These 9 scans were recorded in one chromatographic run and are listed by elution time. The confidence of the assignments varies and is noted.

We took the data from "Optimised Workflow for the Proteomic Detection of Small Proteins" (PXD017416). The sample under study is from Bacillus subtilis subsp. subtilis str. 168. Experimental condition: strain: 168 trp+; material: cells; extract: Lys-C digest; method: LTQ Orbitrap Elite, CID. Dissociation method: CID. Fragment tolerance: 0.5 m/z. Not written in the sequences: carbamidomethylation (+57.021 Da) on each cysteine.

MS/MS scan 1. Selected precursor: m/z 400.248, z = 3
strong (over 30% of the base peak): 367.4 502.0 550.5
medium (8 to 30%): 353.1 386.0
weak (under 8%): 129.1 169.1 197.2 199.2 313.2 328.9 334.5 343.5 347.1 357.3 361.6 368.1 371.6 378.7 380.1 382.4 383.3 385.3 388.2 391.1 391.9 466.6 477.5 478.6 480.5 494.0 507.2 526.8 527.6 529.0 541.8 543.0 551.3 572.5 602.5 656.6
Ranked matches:
  VPAFKPGK[+43.0058]ALK, probability 70%
Annotation: 466.6: y(8)++; 502.0: y(9)++; 550.5: y(10)++; 367.4: y(10)+++; 197.2: b(2); 169.1: a(2)

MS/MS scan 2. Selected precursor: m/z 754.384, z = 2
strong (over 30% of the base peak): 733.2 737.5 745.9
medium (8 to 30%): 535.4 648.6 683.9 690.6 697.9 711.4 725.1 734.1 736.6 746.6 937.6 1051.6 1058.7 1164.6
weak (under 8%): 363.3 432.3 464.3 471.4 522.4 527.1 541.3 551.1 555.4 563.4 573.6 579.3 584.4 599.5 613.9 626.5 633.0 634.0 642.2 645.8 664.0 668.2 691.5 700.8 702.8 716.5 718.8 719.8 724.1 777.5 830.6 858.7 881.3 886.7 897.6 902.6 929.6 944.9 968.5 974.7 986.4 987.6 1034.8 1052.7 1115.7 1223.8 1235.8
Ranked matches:
  YTQEGPVGLMGGK[+43.0058]K, probability 35%
Annotation: 432.3: y(4); 563.4: y(5); 733.2: y(7); 929.6: y(9); 986.4: y(10); 522.4: b(4); 579.3: b(5); 716.5: y(7)-NH3; 1058.7: b(10)-H2O; 745.9: precursor-H2O++; 734.1: y(7) M+1

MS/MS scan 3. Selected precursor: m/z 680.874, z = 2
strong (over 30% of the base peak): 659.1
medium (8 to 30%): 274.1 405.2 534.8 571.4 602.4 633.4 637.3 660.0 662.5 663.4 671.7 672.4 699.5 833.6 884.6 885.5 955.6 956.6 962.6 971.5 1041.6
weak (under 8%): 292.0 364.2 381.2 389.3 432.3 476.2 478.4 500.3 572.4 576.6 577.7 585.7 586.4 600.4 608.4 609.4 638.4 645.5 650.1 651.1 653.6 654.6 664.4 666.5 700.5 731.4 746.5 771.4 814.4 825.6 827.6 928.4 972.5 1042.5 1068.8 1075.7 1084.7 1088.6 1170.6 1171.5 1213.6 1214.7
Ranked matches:
  [+43.0058]-NKLESLGGSVSVK, probability 85%
Annotation: 432.3: y(4); 633.4: y(7); 746.5: y(8); 833.6: y(9); 962.6: y(10); 1075.7: y(11); 602.4: y(12)++; 381.2: b(3)-H2O; 825.6: b(8)-NH3; 500.3: a(4)

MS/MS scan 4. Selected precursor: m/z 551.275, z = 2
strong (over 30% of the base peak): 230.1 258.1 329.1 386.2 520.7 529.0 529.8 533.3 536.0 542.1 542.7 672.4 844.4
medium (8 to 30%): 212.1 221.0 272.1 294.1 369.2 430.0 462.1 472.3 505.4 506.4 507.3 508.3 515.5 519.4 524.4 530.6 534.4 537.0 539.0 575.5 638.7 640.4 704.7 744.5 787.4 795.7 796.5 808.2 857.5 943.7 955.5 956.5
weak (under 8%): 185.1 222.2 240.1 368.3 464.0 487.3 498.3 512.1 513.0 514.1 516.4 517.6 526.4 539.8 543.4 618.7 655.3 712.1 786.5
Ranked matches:
  [+43.0058]-DVGDPISVEK, probability 65%
Annotation: 462.1: y(4); 672.4: y(6); 787.4: y(7); 844.4: y(8); 472.3: y(9)++; 258.1: b(2); 430.0: b(4); 640.4: b(6); 955.5: b(9); 655.3: y(6)-NH3; 240.1: b(2)-H2O; 230.1: a(2); 542.1: precursor-H2O++

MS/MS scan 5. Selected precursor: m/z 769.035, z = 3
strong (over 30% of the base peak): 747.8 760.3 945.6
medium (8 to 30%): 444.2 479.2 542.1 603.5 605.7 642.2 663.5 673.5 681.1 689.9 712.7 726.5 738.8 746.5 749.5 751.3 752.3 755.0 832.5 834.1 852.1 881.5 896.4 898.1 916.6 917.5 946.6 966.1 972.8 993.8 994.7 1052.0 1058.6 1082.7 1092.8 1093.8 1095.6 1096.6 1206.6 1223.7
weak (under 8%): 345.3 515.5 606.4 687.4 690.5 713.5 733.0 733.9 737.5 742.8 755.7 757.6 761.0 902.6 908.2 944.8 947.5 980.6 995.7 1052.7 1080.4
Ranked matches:
  [+43.0058]-CSAGSRAVIHQDVYDEVVEK, probability 80%
Annotation: 603.5: y(5); 881.5: y(7); 980.6: y(8); 1095.6: y(9); 1223.7: y(10); 681.1: y(11)++; 737.5: y(12)++; 972.8: y(17)++; 1052.0: y(19)++; 832.5: b(8); 945.6: b(9); 1082.7: b(10); 542.1: b(10)++; 663.5: b(12)++; 852.1: b(15)++; 916.6: b(16)++; 966.1: b(17)++; 1206.6: y(10)-NH3; 946.6: b(9) M+1; 1096.6: y(9) M+1

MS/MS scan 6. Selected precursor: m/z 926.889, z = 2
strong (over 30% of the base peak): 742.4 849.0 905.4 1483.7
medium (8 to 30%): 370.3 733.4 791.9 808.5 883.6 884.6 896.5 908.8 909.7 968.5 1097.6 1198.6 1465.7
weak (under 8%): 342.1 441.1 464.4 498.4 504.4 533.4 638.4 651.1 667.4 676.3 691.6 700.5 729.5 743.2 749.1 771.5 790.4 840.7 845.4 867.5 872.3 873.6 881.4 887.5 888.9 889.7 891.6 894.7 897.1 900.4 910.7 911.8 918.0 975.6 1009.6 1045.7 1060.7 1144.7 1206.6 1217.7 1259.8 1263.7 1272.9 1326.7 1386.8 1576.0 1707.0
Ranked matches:
  [+43.0058]-LNVPGMTECPSCGEMK, probability 85%
Annotation: 464.4: y(4); 808.5: y(7); 968.5: y(8); 1097.6: y(9); 1198.6: y(10); 1386.8: y(12); 1483.7: y(13); 742.4: y(13)++; 791.9: y(14)++; 849.0: y(15)++; 370.3: b(3); 1045.7: b(9); 790.4: y(7)-H2O; 1465.7: y(13)-H2O; 733.4: y(13)-H2O++; 638.4: b(6)-NH3; 867.5: b(8)-H2O; 918.0: precursor-H2O++

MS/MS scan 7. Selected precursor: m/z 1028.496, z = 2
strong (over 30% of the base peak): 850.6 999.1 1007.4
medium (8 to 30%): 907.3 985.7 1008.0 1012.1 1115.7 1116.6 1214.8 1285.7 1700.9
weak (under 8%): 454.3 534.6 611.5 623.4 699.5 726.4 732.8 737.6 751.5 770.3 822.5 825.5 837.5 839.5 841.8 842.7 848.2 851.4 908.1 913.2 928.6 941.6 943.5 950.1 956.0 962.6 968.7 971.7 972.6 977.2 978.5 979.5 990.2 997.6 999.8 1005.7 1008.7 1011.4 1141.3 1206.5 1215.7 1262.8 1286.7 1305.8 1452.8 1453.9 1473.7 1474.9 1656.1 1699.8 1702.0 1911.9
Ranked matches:
  [+43.0058]-AELPEGMAVHQVFEEQAK, probability 80%
Annotation: 751.5: y(6); 978.5: y(8); 1115.7: y(9); 1214.8: y(10); 1285.7: y(11); 737.6: y(13)++; 1699.8: y(15); 907.3: y(16)++; 971.7: y(17)++; 454.3: b(4); 941.6: b(9); 1206.5: b(11); 1305.8: b(12); 1452.8: b(13); 623.4: b(6)-NH3; 850.6: y(7) or y(15)++; 979.5: y(8) M+1; 1116.6: y(9) M+1; 1215.7: y(10) M+1; 1286.7: y(11) M+1; 1453.9: b(13) M+1; 1700.9: y(15) M+1

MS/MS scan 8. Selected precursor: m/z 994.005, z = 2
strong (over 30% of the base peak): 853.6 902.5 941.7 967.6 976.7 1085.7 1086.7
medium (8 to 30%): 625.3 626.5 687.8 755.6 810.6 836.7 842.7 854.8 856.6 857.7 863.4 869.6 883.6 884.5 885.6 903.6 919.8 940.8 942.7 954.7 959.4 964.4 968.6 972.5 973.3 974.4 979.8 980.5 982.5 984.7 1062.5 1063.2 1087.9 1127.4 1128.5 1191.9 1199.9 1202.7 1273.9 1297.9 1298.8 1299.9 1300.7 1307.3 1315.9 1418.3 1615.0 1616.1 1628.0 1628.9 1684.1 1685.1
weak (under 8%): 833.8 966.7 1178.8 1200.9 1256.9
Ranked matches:
  WEEGGETLTPSLDLVGK[+43.0058]I, probability 40%
Annotation: 984.7: y(9); 1085.7: y(10); 836.7: y(16)++; 902.5: b(8); 1628.0: b(15); 869.6: y(8)-H2O; 966.7: y(9)-H2O; 967.6: y(9)-NH3; 884.5: b(8)-H2O; 885.6: b(8)-H2O M+1; 903.6: b(8) M+1; 968.6: y(9)-NH3 M+1; 1086.7: y(10) M+1; 1628.9: b(15) M+1

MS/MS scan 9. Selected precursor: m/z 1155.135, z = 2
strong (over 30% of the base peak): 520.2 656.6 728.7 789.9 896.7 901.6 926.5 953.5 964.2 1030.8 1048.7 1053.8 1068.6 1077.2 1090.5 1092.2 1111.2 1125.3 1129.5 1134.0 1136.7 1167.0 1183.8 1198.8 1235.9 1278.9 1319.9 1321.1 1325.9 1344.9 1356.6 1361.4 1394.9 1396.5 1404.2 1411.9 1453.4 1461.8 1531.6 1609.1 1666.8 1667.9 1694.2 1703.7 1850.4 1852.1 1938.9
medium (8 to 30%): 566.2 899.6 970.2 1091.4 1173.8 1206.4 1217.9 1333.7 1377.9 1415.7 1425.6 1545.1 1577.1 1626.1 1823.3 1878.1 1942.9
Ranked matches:
  [+43.0058]-ITLSPEGAQLLLEEIQAALKE, probability 40%
Annotation: 901.6: y(8); 1030.8: y(9); 1626.1: y(15); 1852.1: y(17); 1938.9: y(18); 970.2: y(18)++; 1077.2: y(20)++; 1053.8: b(10)